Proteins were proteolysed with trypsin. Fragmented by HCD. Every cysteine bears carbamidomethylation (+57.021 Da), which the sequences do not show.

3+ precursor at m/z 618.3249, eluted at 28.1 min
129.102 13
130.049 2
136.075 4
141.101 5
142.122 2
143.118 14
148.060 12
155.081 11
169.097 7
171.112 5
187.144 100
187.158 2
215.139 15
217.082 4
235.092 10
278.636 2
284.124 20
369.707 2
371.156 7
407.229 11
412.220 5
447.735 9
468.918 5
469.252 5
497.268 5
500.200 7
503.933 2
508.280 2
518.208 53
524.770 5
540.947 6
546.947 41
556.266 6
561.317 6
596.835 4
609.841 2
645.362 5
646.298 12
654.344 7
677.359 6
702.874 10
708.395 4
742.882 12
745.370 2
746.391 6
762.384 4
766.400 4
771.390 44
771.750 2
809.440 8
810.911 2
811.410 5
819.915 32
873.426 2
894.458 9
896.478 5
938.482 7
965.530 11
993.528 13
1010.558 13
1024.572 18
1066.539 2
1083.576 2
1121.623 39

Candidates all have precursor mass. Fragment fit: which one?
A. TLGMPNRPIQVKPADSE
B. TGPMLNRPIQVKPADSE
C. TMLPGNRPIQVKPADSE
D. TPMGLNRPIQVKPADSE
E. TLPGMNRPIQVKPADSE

E, that is, TLPGMNRPIQVKPADSE.

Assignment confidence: near certain, 99%
Fragment annotation: 130.049 -> y1-H2O, 141.101 -> PA-CO internal, 148.060 -> y1, 155.081 -> PG internal, 169.097 -> PA internal, 187.144 -> a2, 215.139 -> b2, 217.082 -> y2-H2O, 235.092 -> y2, 284.124 -> PAD internal, 371.156 -> PADS internal, 412.220 -> KPAD internal, 500.200 -> y5-H2O, 518.208 -> y5, 546.947 -> y15+++, 556.266 -> PGMNR internal, 646.298 -> y6, 677.359 -> y12++, 708.395 -> b13-NH3++, 742.882 -> y13++, 745.370 -> y7, 762.384 -> y14-H2O++, 771.390 -> y14++, 810.911 -> y15-H2O++, 811.410 -> y15-NH3++, 819.915 -> y15++, 873.426 -> y8, 1066.539 -> y10-NH3, 1083.576 -> y10